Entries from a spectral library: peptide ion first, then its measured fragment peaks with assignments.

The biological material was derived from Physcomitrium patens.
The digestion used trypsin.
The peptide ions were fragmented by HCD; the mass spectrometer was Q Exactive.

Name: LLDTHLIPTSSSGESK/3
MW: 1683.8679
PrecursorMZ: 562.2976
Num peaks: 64
102.055 8 imm(E)
103.052 7
110.072 23 imm(H)
120.081 91
129.102 66 y(1)-H2O+
130.087 9 y(1)-NH3+
136.076 7
147.113 27 y(1)+
171.113 21 internal PT-CO
181.098 7 internal PT-H2O
187.109 8
199.106 9 internal PT
199.181 69 a(2)+
216.134 6 y(2)-H2O+
217.134 10
226.118 22
227.175 23 b(2)+
234.124 9
234.145 37 y(2)+
239.114 7 internal TH
243.146 9
244.128 27
251.151 13 internal HL
261.156 67
262.119 27
263.102 6
268.129 9
303.170 30
333.203 11
336.130 6 internal DTH-H2O
347.199 9 b(6)++
347.705 6
352.197 18 internal THL
354.141 33 internal DTH
373.186 12
389.747 12
391.198 17
395.727 7
408.224 60
420.208 11 y(4)+
440.205 57 y(9)++
465.282 10 internal THLI
467.226 39 internal LDTH
507.240 21 y(5)+
546.294 8
552.311 23 a(5)+
580.310 76 b(5)+
594.275 17 y(6)+
621.818 11 y(12)++
646.261 8
663.297 8 y(7)-H2O+
665.400 15 a(6)+
675.394 7
681.304 50 y(7)+
693.394 80 b(6)+
740.247 6
782.354 34 y(8)+
786.402 7 y(15)++
792.339 21
806.479 39 b(7)+
861.399 29 y(9)-H2O+
879.407 100 y(9)+
974.458 7
992.490 11 y(10)+
P(correct): 0.99

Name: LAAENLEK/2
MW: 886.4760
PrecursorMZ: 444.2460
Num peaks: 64
102.055 12 imm(E)
110.071 7
115.065 6
120.081 10
121.078 19
129.066 8
129.102 33 y(1)-H2O+
130.086 13 y(1)-NH3+
131.096 11
133.076 13
136.076 12
137.073 8
141.066 7
143.082 8 internal AA
147.113 20 y(1)+
157.133 100 a(2)+
161.070 6
167.056 5
173.092 4 internal AE-CO
175.120 10
179.107 12
185.129 60 b(2)+
186.088 4
187.070 6
189.138 11
197.128 5
198.087 5
200.140 6 internal NL-CO
201.086 4 internal AE
205.111 7
217.132 5
228.133 7 internal NL
244.093 4 internal EN
256.165 6 b(3)+
258.144 12 y(2)-H2O+
276.156 15 y(2)+
278.175 8
279.172 38
293.160 7
294.145 4
315.130 18 internal AEN
335.103 4
339.169 5 internal ENL-H2O
343.235 7
357.175 6 internal ENL
359.029 21
389.239 11 y(3)+
395.198 5
400.218 7
428.214 8 internal AENL
499.247 8 b(5)+
503.284 16 y(4)+
510.227 4
511.220 8
515.328 5
612.266 11
613.267 34
632.327 16 y(5)+
674.388 6
689.377 5
703.362 95 y(6)+
726.338 7
727.351 10
774.400 73 y(7)+
P(correct): 0.99